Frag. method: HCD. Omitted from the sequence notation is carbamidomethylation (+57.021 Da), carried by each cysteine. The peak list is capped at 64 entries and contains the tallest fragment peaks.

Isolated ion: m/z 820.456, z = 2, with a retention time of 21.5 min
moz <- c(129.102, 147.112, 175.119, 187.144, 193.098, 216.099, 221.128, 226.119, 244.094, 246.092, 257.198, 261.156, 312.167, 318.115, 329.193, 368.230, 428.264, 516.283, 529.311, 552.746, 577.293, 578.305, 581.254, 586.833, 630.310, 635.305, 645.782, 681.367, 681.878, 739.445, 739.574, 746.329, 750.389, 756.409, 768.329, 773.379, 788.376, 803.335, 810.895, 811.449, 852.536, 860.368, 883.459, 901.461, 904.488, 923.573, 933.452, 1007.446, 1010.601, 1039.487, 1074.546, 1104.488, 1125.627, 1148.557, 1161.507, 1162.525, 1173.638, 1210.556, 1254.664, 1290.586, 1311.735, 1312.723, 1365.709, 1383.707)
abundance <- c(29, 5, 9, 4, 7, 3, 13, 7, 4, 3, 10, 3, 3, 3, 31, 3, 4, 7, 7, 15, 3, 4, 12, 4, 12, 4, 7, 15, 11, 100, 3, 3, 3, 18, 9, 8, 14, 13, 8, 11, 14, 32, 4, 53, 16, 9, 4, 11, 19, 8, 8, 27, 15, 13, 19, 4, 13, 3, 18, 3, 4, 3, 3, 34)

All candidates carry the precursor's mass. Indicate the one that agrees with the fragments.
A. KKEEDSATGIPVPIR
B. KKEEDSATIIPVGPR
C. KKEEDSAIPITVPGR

Candidate C. How many b and y ions does each candidate match? 11 for A, 14 for B and 17 for C.

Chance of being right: 0.99
Peak identities:
mz,ion
175.119,y1+
257.198,b2+
312.167,y3-NH3+
329.193,y3+
368.230,b3-H2O+
428.264,y4+
529.311,y5+
630.310,b5+
739.445,y7+
756.409,y14++
788.376,b7+
811.449,parent-H2O++
852.536,y8+
883.459,b8-H2O+
901.461,b8+
923.573,y9+
1010.601,y10+
1125.627,y11+
1254.664,y12+
1311.735,b12+
1365.709,y13-H2O+
1383.707,y13+